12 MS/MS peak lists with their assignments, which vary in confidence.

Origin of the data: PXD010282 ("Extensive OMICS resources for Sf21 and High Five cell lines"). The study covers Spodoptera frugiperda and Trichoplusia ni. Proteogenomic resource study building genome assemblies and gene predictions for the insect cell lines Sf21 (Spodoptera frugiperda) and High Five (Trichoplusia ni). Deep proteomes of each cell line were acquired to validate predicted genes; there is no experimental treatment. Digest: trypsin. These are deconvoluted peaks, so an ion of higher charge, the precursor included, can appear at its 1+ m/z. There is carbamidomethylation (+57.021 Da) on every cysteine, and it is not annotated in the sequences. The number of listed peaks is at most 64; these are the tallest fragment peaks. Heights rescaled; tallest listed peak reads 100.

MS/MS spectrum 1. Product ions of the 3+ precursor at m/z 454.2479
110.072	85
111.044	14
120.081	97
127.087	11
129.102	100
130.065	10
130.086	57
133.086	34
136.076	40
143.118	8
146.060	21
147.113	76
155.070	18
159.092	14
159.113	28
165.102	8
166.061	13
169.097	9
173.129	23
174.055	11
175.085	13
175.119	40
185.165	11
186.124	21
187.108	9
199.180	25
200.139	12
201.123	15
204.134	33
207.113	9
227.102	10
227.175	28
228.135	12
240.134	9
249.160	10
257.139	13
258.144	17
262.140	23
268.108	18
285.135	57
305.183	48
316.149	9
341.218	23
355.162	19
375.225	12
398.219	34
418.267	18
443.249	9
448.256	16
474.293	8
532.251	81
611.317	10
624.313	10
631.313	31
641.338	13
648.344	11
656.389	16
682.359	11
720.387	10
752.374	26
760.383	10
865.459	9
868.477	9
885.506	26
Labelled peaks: nothing assigned
Candidate sequences: unidentified

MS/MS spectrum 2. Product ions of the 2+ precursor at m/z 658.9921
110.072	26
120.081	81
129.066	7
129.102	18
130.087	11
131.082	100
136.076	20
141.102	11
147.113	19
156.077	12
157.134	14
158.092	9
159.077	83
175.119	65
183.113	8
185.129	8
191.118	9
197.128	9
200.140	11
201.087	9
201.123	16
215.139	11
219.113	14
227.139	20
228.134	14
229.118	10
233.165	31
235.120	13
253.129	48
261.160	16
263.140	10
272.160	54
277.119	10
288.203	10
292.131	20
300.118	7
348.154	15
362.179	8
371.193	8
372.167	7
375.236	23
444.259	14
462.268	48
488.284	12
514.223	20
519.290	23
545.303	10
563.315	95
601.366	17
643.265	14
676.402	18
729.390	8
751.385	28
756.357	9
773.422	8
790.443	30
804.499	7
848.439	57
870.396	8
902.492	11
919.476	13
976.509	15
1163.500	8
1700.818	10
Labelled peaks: nothing assigned
Candidate sequences: none found

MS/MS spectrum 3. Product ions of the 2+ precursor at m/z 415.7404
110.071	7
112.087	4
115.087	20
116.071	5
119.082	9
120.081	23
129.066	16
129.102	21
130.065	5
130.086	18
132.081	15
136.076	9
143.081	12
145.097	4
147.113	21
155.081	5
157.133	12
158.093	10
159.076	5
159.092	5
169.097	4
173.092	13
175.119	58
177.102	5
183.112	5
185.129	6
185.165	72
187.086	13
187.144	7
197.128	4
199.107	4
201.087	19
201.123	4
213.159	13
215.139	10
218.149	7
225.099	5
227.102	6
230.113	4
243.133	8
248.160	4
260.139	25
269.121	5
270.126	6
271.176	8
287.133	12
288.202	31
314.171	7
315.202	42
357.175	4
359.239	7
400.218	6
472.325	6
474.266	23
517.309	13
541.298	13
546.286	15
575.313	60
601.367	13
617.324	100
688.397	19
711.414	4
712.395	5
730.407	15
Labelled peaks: 175.119 (y(1)), 288.202 (y(2)), 474.266 (y(4)), 575.313 (y(5)), 688.397 (y(6)), 143.081 (b(2)), 158.093 (y(1)-NH3), 271.176 (y(2)-NH3), 400.218 (y(3)-NH3), 115.087 (a(2)), 112.087 (imm R-NH3)
Candidate sequences:
* AAITGELR (confidence 85%)
* anything else (confidence 15%)
Formula: C35H63N11O12
Error: +0.6 ppm
Cleavages seen: 5 of 7

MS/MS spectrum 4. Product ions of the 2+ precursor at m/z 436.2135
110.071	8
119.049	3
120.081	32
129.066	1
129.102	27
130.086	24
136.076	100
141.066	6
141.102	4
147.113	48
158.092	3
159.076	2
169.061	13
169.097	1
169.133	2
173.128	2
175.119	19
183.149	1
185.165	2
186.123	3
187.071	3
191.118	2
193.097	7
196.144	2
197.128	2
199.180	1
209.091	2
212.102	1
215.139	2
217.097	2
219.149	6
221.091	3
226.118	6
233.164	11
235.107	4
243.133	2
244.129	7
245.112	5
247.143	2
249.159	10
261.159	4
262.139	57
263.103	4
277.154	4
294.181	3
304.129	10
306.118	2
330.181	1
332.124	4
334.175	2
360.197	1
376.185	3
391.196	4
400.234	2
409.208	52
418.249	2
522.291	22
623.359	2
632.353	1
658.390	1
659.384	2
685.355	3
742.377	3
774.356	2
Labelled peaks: 147.113 (y(1)), 262.139 (y(2)), 409.208 (y(3)), 522.291 (y(4)), 685.355 (y(5)), 742.377 (y(6)), 187.071 (b(2)), 129.102 (y(1)-H2O), 130.086 (y(1)-NH3), 244.129 (y(2)-H2O), 245.112 (y(2)-NH3), 391.196 (y(3)-H2O), 334.175 (y(5)-H2O++), 169.061 (b(2)-H2O), 332.124 (b(3)-H2O), 159.076 (a(2)), 193.097 (GY-CO internal), 221.091 (GY internal), 233.164 (LF-CO internal), 235.107 (FD-CO internal), 249.159 (YL-CO internal), 261.159 (LF internal), 263.103 (FD internal), 277.154 (YL internal), 376.185 (LFD internal), 120.081 (imm F), 136.076 (imm Y)
Candidate sequences:
* EGYLFDK (confidence 95%)
Formula: C41H58N8O13
Error: +0.1 ppm
Cleavages seen: 6 of 6

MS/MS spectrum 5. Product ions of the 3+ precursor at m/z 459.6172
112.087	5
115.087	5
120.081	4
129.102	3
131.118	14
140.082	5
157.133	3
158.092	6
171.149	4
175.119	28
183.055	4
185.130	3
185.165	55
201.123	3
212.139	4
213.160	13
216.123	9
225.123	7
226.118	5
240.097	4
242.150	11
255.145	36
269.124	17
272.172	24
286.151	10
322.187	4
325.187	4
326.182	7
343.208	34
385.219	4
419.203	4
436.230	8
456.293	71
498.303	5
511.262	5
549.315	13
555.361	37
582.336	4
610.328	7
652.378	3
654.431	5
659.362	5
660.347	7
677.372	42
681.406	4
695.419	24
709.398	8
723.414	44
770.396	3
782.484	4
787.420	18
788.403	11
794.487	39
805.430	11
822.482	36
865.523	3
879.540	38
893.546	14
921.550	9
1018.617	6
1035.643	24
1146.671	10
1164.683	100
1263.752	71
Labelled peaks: 175.119 (y(1)), 272.172 (y(2)), 343.208 (y(3)), 456.293 (y(4)), 555.361 (y(5)), 654.431 (y(6)), 782.484 (y(8)), 879.540 (y(9)), 1035.643 (y(10)), 1164.683 (y(11)), 1263.752 (y(12)), 213.160 (b(2)), 498.303 (b(4)), 652.378 (b(6)), 723.414 (b(7)), 822.482 (b(8)), 921.550 (b(9)), 158.092 (y(1)-NH3), 255.145 (y(2)-NH3), 326.182 (y(3)-NH3), 1018.617 (y(10)-NH3), 1146.671 (y(11)-H2O), 185.165 (a(2)), 695.419 (a(7)), 794.487 (a(8)), 157.133 (LA-CO internal), 185.130 (LA internal), 226.118 (PGA internal), 286.151 (ER internal), 325.187 (PGAV internal), 385.219 (VER internal), 112.087 (imm R-NH3)
Candidate sequences:
* LVERPGAVVLAPR (confidence 98%)
Formula: C62H109N19O16
Error: -0.1 ppm
Cleavages seen: 12 of 12

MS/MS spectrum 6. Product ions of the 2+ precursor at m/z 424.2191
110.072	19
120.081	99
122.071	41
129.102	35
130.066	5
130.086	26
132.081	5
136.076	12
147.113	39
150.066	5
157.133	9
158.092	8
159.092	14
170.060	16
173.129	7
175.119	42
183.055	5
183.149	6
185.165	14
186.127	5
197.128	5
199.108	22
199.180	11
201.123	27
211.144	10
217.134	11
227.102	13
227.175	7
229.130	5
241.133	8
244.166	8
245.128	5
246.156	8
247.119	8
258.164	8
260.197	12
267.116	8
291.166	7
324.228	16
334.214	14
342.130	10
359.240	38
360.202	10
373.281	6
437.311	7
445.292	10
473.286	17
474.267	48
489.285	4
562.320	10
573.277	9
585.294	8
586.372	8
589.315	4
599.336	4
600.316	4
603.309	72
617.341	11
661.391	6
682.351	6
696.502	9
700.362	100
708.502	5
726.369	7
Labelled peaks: 175.119 (y(1)), 246.156 (y(2)), 359.240 (y(3)), 474.267 (y(4)), 603.309 (y(5)), 700.362 (y(6)), 245.128 (b(2)), 158.092 (y(1)-NH3), 229.130 (y(2)-NH3), 585.294 (y(5)-H2O), 682.351 (y(6)-H2O), 217.134 (a(2)), 199.108 (PE-CO internal), 227.102 (PE internal), 342.130 (PED internal), 120.081 (imm F)
Candidate sequences:
* FPEDIAR (confidence 95%)
Formula: C38H58N10O12
Error: +0.1 ppm
Cleavages seen: 6 of 6

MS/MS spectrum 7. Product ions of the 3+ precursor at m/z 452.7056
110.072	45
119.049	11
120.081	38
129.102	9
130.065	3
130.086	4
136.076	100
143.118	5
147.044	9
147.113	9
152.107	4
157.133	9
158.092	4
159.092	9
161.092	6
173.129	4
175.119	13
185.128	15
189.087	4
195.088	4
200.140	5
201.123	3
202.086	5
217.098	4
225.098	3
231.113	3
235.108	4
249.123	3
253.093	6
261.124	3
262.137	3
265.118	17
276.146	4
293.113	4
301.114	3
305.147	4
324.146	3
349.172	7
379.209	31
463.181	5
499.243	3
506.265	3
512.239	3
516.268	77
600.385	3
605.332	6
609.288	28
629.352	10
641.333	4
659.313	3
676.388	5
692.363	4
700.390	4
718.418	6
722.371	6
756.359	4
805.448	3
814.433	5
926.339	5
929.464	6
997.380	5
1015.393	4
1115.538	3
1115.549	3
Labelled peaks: nothing assigned
Candidate sequences: not identified

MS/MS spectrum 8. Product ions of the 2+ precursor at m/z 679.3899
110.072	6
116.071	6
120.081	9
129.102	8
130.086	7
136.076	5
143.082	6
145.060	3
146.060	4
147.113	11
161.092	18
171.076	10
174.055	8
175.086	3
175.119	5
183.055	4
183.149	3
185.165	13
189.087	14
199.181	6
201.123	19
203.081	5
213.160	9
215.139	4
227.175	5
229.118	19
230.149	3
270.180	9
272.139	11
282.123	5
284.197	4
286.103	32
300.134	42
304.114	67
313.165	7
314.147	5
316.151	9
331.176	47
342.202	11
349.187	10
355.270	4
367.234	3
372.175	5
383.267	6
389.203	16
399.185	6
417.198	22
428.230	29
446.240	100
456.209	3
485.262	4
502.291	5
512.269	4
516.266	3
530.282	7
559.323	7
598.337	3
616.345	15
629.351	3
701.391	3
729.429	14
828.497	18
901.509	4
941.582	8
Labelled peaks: nothing assigned
Candidate sequences: no confident match

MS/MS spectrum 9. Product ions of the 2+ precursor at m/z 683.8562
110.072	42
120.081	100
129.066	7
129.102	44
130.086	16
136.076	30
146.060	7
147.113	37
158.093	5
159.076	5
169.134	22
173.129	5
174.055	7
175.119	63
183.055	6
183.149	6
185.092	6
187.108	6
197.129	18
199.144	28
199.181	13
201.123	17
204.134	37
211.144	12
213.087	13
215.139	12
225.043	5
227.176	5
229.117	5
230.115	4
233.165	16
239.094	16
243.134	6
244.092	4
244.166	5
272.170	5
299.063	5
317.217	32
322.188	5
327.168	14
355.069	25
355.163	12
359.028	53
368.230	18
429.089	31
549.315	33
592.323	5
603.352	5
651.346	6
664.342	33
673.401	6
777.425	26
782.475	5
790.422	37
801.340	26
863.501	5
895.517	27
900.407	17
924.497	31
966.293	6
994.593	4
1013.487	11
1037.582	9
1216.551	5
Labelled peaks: nothing assigned
Candidate sequences: not identified

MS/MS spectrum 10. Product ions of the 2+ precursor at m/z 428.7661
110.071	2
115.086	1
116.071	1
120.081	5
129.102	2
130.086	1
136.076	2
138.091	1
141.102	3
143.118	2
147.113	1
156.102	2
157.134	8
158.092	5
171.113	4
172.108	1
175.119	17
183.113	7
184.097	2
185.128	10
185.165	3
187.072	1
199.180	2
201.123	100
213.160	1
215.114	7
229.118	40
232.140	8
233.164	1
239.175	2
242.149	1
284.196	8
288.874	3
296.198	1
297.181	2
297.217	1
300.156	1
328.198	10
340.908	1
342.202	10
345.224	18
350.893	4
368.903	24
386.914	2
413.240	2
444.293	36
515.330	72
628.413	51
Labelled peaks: 175.119 (y(1)), 232.140 (y(2)), 345.224 (y(3)), 444.293 (y(4)), 515.330 (y(5)), 628.413 (y(6)), 229.118 (b(2)), 342.202 (b(3)), 413.240 (b(4)), 158.092 (y(1)-NH3), 215.114 (y(2)-NH3), 328.198 (y(3)-NH3), 201.123 (a(2)), 143.118 (AV-CO internal), 157.134 (LA-CO internal), 171.113 (AV internal), 185.128 (LA internal), 185.165 (VI-CO internal), 213.160 (VI internal), 284.196 (LAV internal)
Candidate sequences:
* DLLAVIGR (confidence 95%)
Formula: C38H69N11O11
Error: -0.2 ppm
Cleavages seen: 6 of 7

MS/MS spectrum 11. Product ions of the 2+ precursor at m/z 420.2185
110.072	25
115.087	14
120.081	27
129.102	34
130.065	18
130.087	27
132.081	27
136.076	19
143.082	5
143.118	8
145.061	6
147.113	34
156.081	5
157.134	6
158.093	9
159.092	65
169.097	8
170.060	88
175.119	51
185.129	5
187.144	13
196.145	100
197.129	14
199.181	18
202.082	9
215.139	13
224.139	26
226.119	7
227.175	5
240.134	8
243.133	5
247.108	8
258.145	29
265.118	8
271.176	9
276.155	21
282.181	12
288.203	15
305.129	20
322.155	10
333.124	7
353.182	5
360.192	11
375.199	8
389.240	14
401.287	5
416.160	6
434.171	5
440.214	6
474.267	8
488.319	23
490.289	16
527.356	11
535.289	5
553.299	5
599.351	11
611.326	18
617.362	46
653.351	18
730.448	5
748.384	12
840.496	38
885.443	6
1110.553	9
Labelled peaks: nothing assigned
Candidate sequences: none found

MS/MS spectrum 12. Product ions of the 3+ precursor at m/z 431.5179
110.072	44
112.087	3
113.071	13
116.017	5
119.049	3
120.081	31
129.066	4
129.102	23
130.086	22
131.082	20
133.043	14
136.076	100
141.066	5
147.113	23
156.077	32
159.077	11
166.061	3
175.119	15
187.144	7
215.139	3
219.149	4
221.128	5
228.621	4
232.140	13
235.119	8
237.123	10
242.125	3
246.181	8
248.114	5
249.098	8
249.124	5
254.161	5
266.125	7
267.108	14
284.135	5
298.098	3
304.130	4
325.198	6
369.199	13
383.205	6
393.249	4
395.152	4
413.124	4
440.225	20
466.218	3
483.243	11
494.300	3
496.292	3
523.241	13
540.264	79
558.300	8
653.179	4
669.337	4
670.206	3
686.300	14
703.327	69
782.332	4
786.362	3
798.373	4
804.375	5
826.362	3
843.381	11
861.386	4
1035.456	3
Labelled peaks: 147.113 (y(1)), 246.181 (y(2)), 393.249 (y(3)), 494.300 (y(4)), 1035.456 (y(8)), 395.152 (b(3)), 670.206 (b(5)), 129.102 (y(1)-H2O), 130.086 (y(1)-NH3), 133.043 (a(1)), 413.124 (HCD internal), 110.072 (imm H), 120.081 (imm F)
Candidate sequences:
* CPHCDETFVK (confidence 95%)
Formula: C54H81N15O18S2
Error: -0.5 ppm
Cleavages seen: 7 of 9